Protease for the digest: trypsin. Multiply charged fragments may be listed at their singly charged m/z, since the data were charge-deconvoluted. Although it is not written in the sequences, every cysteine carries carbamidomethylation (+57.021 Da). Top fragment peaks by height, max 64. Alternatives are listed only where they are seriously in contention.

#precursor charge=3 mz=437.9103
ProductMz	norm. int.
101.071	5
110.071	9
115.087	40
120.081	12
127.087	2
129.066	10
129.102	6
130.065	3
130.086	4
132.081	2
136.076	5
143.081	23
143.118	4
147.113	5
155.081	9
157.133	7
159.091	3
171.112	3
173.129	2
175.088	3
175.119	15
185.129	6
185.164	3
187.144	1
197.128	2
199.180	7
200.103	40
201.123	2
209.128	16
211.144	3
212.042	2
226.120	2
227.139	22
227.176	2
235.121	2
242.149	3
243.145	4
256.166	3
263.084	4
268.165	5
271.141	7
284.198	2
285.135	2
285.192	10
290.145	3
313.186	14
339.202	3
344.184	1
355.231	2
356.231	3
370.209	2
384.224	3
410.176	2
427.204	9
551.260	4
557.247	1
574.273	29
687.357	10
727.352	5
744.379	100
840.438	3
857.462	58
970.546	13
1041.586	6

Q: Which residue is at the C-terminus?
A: Arginine, written R.

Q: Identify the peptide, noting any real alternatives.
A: {"AAGAALIGIFHDR": "99%"}

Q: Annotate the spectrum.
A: 744.379 y6; 857.462 y7; 200.103 b3; 115.087 a2; 574.273 y4; 143.081 b2; 175.119 y1; 313.186 internal GAAL; 970.546 y8; 120.081 imm. F; 129.066 internal AG; 687.357 y5; 110.071 imm. H; 427.204 y3; 157.133 internal AL-CO; 271.141 b4; 199.180 internal LI-CO; 1041.586 y9; 185.129 internal AL; 101.071 internal AG-CO; 727.352 y6-NH3; 243.145 a4; 143.118 internal IG-CO; 290.145 y2; 171.112 internal IG; 256.166 internal AAL; 840.438 y7-NH3; 410.176 y3-NH3; 355.231 internal ALIG; 227.176 internal LI; 284.198 internal LIG; 285.135 internal FH; 557.247 y4-NH3; 344.184 y5^2